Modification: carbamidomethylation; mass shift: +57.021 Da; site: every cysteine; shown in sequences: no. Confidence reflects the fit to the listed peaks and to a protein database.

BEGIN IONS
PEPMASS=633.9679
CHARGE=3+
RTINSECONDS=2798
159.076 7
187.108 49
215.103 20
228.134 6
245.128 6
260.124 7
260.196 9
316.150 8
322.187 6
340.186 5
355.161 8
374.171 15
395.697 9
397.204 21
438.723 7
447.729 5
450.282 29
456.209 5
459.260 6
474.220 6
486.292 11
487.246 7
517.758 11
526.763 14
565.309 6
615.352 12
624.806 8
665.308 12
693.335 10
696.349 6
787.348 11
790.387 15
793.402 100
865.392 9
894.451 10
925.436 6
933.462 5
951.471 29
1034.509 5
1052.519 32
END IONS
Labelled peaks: y7+ at 693.335, y8+ at 790.387, y8++ at 395.697, y16++ at 787.348, y18++ at 865.392, b3+ at 228.134
Possible peptides:
  VAGVSVTSNDGTPGGATTMR, carrying a sodium ion in place of a proton (+21.982 Da) at an undetermined site (40%)
Observed mass: 1898.882 Da

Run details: Sample source (organism): Segatella baroniae B14. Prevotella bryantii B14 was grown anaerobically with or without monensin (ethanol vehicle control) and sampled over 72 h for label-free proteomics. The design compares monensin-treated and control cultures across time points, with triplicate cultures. Conditions of this sample: strain: B14; material: cells; medium: M2-B. Digestion protease: trypsin. Which instrument and fragmentation? Q Exactive HF and HCD.